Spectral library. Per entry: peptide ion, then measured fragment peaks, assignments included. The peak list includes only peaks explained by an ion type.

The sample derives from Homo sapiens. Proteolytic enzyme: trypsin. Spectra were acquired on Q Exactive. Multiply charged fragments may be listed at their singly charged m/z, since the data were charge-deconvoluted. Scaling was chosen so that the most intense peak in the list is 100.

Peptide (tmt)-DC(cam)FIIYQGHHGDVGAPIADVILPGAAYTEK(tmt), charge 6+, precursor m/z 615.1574
  120.081:5 imm F
  136.075:21 imm Y
  155.081:14 int PG
  183.149:12 int PI-CO
  211.143:6 int PI
  226.118:21 int GAP
  230.169:9 cleaved tag
  297.155:12 int PGAA
  376.275:29 y1
  397.207:20 int PIAD
  505.227:8 b2
  505.317:24 y2
  606.364:31 y3
  652.294:17 b3
  751.419:5 y4-H2O
  765.377:25 b4
  769.427:16 y4
  840.463:7 y5
  878.463:17 b5
  968.521:6 y7
  1041.525:5 b6
  1047.565:8 y8-H2O
  1065.577:15 y8
  1226.602:6 b8
  1363.663:7 b9
  1472.734:7 a10
  1500.722:6 b10
  1557.743:5 b11
  1672.768:35 b12
  1743.842:7 a13
  1771.835:10 b13
  1810.844:6 b14-H2O
  1828.858:67 b14
  1871.900:16 a15
  1881.882:10 b15-H2O
  1899.896:100 b15
  2296.095:14 b19
Certainty: 0.99

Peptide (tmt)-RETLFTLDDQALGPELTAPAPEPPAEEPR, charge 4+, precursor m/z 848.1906
  141.102:4 int AP-CO
  155.081:5 int GP
  169.096:5 int AP
  199.107:7 int PE-CO
  227.102:20 int PE
  230.169:5 cleaved tag
  272.171:20 y2
  284.123:7 int GPE
  340.185:4 int PEL
  395.191:3 int PAPE
  401.212:4 y3
  524.232:6 int PPAEE
  698.342:16 y6
  778.371:5 y7-NH3
  795.396:100 y7
  1021.491:32 y9
  1065.568:2 b17++
  1090.643:3 b7
  1092.529:4 y10
  1189.580:58 y11
  1205.667:25 b8
  1320.694:51 b9
  1420.758:13 a10
  1448.753:59 b10
  1491.796:9 a11
  1519.789:68 b11
  1604.872:2 a12
  1632.875:31 b12
  1689.893:36 b13
  1887.996:4 a15
  1915.985:26 b15
  2112.112:12 b17-H2O
Certainty: 0.99